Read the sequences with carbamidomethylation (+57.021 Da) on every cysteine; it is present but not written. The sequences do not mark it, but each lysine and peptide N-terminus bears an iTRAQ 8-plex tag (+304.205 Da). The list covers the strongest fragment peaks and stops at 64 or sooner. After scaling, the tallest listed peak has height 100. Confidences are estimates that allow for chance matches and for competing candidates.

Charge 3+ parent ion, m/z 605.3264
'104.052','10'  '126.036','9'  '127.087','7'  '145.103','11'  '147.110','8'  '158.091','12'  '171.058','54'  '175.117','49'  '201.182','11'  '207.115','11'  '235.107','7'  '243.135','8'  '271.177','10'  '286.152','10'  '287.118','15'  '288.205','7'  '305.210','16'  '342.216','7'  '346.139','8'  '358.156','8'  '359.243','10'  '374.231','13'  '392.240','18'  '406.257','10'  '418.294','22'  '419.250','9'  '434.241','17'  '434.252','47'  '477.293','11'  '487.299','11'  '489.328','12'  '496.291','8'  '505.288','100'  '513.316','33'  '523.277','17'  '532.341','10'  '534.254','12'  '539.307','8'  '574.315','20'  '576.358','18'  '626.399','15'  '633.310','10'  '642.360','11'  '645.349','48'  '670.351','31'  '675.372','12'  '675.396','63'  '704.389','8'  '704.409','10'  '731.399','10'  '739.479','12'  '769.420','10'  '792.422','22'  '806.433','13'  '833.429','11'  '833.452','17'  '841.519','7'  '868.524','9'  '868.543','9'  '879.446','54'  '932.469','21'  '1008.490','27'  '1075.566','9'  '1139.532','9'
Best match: SMFVLGELVETER
Conf.: confident
PTMs: only the fixed ones
Formula: C73[13C]7H132N19[15N]O25S
Precursor mass error: -1.4 ppm
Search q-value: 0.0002
Stretches of unproven order: G6-L8, E10-E12
Peak annotations:
Imm-M: 104.052
y1-NH3: 158.091
y1: 175.117
y2-H2O: 286.152
tag ion: 305.210
b1: 392.240
b2: 523.277
y4: 534.254
y5: 633.310
a3: 642.360
b3: 670.351
b4: 769.420
y8: 932.469

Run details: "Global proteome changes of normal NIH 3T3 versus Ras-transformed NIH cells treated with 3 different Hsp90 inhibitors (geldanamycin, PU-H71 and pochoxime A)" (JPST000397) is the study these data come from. Sample source (organism): Mus musculus. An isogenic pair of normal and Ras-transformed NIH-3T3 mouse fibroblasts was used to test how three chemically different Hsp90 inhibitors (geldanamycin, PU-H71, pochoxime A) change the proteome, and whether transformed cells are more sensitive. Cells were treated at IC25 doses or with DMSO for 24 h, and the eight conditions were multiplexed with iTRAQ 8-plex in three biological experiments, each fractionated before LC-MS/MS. The sample: material: cultured fibroblast cells; time: 24 h treatment; medium: DMEM with 10% fetal bovine serum; mixed in run: normal NIH-3T3 and Ras-transformed NIH-3T3 cells treated with vehicle (DMSO), geldanamycin, PU-H71 or pochoxime A. The digestion used trypsin. Instrument | TripleTOF 5600.